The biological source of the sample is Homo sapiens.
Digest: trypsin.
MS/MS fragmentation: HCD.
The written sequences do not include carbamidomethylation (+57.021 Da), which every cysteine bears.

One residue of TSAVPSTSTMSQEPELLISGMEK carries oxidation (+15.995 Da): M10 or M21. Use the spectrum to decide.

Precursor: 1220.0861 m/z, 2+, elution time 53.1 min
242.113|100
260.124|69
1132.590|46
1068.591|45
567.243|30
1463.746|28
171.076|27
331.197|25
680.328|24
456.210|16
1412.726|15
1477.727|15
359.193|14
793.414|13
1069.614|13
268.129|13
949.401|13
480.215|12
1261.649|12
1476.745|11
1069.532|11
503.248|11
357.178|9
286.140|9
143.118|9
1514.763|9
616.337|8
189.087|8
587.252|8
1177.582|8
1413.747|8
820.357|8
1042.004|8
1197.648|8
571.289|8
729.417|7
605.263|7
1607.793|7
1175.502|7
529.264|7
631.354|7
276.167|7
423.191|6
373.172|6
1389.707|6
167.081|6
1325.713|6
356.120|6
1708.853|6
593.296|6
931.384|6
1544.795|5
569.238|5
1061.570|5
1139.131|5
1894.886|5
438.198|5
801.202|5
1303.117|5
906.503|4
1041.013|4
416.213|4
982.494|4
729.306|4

The residue carrying it is M21: TSAVPSTSTMSQEPELLISGM(+15.99)EK. It is M21, and not M10, that fits y5 at 567.243, y6 at 680.328 and y10 at 1132.590.

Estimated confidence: 99%
Peak identities:
171.076  b2-H2O
189.087  b2
242.113  b3-H2O
260.124  b3
268.129  internal PST-H2O
286.140  internal PST
331.197  a4
359.193  b4
373.172  internal PSTS
416.213  y4-CH4SO
423.191  y3
480.215  y4
503.248  y5-CH4SO
567.243  y5
605.263  internal PSTSTM
680.328  y6
729.417  y7-CH4SO
793.414  y7
906.503  y8
1041.013  y19++
1068.591  y10-CH4SO
1132.590  y10
1261.649  y11
1389.707  y12
1412.726  y13-CH4SO
1476.745  y13
1607.793  y14